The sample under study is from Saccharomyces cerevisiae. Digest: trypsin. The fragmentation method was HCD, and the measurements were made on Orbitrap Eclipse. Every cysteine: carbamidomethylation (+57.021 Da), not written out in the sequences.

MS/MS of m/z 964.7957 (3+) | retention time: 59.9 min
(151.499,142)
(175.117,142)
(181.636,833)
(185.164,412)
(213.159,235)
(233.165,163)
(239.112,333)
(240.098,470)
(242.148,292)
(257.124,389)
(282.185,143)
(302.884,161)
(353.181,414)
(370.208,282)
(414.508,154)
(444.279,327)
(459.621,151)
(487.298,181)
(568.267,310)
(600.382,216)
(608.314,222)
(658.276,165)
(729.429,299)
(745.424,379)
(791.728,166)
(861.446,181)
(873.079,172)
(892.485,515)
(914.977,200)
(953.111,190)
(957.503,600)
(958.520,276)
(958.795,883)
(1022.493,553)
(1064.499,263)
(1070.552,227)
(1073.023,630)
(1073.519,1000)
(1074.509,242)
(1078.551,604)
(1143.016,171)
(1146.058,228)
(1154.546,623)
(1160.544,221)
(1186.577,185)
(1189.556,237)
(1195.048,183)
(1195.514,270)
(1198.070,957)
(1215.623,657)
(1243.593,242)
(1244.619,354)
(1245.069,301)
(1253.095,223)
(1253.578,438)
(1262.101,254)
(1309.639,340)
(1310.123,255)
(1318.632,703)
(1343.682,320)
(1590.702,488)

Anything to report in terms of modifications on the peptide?
None to report.

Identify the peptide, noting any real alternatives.
* QQLQSYTSDEQQLQHWYELLQAR - high

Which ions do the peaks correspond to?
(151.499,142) ?
(175.117,142) y1
(181.636,833) ?
(185.164,412) ?
(213.159,235) ?
(233.165,163) ?
(239.112,333) b2-H2O
(240.098,470) b2-NH3
(242.148,292) int. QL
(257.124,389) b2
(282.185,143) ?
(302.884,161) ?
(353.181,414) b3-NH3
(370.208,282) b3
(414.508,154) ?
(444.279,327) ?
(459.621,151) ?
(487.298,181) y4
(568.267,310) b5-NH3
(600.382,216) y5
(608.314,222) y9^2+
(658.276,165) ?
(729.429,299) y6
(745.424,379) ?
(791.728,166) ?
(861.446,181) ?
(873.079,172) ?
(892.485,515) y7
(914.977,200) ?
(953.111,190) ?
(957.503,600) ?
(958.520,276) ?
(958.795,883) parent-H2O^3+
(1022.493,553) y16^2+
(1064.499,263) y17-NH3^2+
(1070.552,227) ?
(1073.023,630) y17^2+
(1073.519,1000) y17^2+ iso1
(1074.509,242) ?
(1078.551,604) y8
(1143.016,171) ?
(1146.058,228) ?
(1154.546,623) y18^2+
(1160.544,221) ?
(1186.577,185) ?
(1189.556,237) y19-NH3^2+
(1195.048,183) b19-NH3^2+
(1195.514,270) ?
(1198.070,957) y19^2+
(1215.623,657) y9
(1243.593,242) ?
(1244.619,354) ?
(1245.069,301) ?
(1253.095,223) y20-H2O^2+
(1253.578,438) y20-NH3^2+
(1262.101,254) y20^2+
(1309.639,340) y21-H2O^2+
(1310.123,255) y21-NH3^2+
(1318.632,703) y21^2+
(1343.682,320) y10
(1590.702,488) ?

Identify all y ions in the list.
y1, y4, y5, y6, y7, y8, y9, y10, y16, y17, y18, y19, y20 and y21.